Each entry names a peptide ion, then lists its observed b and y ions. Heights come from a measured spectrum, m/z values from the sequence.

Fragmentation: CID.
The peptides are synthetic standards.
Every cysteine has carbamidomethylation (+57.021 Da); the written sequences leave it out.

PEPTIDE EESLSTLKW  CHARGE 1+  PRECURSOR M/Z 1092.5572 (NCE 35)
333.192	221	y2
346.124	96	b3
446.276	215	y3
459.209	174	b4
546.241	49	b5
547.324	232	y4
634.356	390	y5
647.288	271	b6
747.440	163	y6
760.372	612	b7
834.472	999	y7
888.467	463	b8
963.515	292	y8

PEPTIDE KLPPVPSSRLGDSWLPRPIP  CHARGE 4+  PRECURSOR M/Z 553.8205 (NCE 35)
170.123	1	b3^2
218.650	15	b4^2
229.155	7	y2
242.186	10	b2
268.184	20	b5^2
290.184	109	y5^2
321.531	4	b9^3
326.207	17	y3
339.239	13	b3
346.726	30	y6^2
359.226	4	b10^3
360.226	10	b7^2
378.233	7	b11^3
416.575	15	b12^3
436.292	39	b4
439.766	25	y7^2
482.309	41	y4
483.282	20	y8^2
498.612	56	y13^3
507.612	150	b14^3
527.623	43	y14^3
535.360	237	b5
538.335	50	b10^2
540.795	46	y9^2
545.307	305	b15^3
559.974	84	y15^3
566.846	18	b11^2
577.658	15	b16^3
579.361	736	y5
592.997	9	y16^3
624.359	28	b12^2
625.348	12	y17^3
625.848	12	y11^2
629.691	23	b17^3
632.413	22	b6
657.699	35	y18^3
662.042	9	b18^3
667.875	45	b13^2
692.445	55	y6
695.393	37	y19^3
699.737	999	b19^3
703.899	16	y12^2
719.445	19	b7
747.415	17	y13^2
760.915	837	b14^2
790.931	9	y14^2
806.477	6	b8
817.457	209	b15^2
839.457	118	y15^2
878.525	5	y7
937.518	4	y17^2
962.578	1	b9
965.557	3	y8
992.560	7	b18^2
1042.586	1	y19^2
1080.584	1	y9
1250.689	1	y11
1406.790	1	y12

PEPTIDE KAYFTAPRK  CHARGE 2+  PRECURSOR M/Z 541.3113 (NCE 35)
200.139	34	b2
236.156	2	y4^2
286.679	8	y5^2
303.214	6	y2
360.214	26	y6^2
363.203	41	b3
390.208	3	b7^2
400.267	98	y3
441.745	153	y7^2
468.259	177	b8^2
471.304	122	y4
477.264	999	y8^2
510.271	90	b4
572.352	246	y5
611.319	31	b5
682.356	45	b6
719.420	211	y6
779.409	3	b7
882.483	271	y7
935.510	13	b8
953.520	246	y8

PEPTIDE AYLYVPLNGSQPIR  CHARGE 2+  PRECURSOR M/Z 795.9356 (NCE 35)
235.108	9	b2
288.203	1	y2
348.192	52	b3
385.256	64	y3
386.209	9	y7^2
491.277	38	y9^2
511.255	106	b4
513.314	18	y4
540.812	24	y10^2
600.346	9	y5
610.324	330	b5
622.343	15	y11^2
657.368	44	y6
678.885	46	y12^2
707.376	9	b6
760.417	7	y13^2
771.411	24	y7
820.460	10	b7
884.495	10	y8
934.503	20	b8
981.548	999	y9
991.525	7	b9
1078.557	11	b10
1080.616	124	y10
1206.615	75	b11
1243.679	54	y11
1303.668	2	b12
1356.763	5	y12
1416.752	25	b13

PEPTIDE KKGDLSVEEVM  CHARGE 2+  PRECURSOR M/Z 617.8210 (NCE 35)
249.127	91	y2
257.197	17	b2
314.219	4	b3
364.719	11	b7^2
378.169	18	y3
429.240	81	b8^2
429.246	81	b4
493.761	321	b9^2
507.212	34	y4
542.330	117	b5
543.295	999	b10^2
553.774	35	y10^2
606.280	19	y5
629.362	46	b6
693.312	21	y6
728.430	183	b7
806.396	23	y7
857.473	164	b8
921.423	6	y8
978.445	10	y9
986.515	311	b9
1085.584	147	b10
1106.540	29	y10

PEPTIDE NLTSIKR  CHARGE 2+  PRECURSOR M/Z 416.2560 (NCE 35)
175.119	67	y1
228.134	227	b2
252.169	6	y4^2
302.692	120	y5^2
303.214	87	y2
329.182	75	b3
329.200	75	b6^2
359.235	156	y6^2
416.214	1	b4
416.298	1	y3
503.330	260	y4
529.298	10	b5
604.378	999	y5
657.393	9	b6
717.462	10	y6

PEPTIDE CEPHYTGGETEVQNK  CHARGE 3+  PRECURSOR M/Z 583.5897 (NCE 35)
261.156	79	y2
290.081	204	b2
309.166	26	y5^2
344.131	83	b5^2
359.690	199	y6^2
387.133	13	b3
389.214	186	y3
394.655	136	b6^2
423.166	49	b7^2
424.211	23	y7^2
451.677	104	b8^2
452.722	32	y8^2
481.233	39	y9^2
488.283	530	y4
516.198	484	b9^2
524.192	130	b4
531.757	91	y10^2
566.722	404	b10^2
613.288	125	y11^2
617.325	447	y5
631.243	439	b11^2
680.777	240	b12^2
681.818	29	y12^2
687.255	89	b5
718.373	443	y6
730.344	999	y13^2
744.807	211	b13^2
788.303	75	b6
801.828	143	b14^2
845.325	70	b7
847.416	52	y7
902.346	57	b8
904.437	52	y8
961.458	174	y9
1031.389	188	b9
1062.506	29	y10
1132.436	26	b10
1225.570	11	y11
1261.479	16	b11
1360.547	1	b12
1362.628	1	y12

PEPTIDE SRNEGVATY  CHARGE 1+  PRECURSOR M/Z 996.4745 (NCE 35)
283.129	13	y2
354.166	18	y3
358.183	156	b3
453.234	71	y4
487.226	999	b4
510.256	115	y5
544.247	87	b5
639.298	30	y6
643.316	169	b6
714.353	249	b7
753.341	73	y7
815.401	721	b8
909.442	50	y8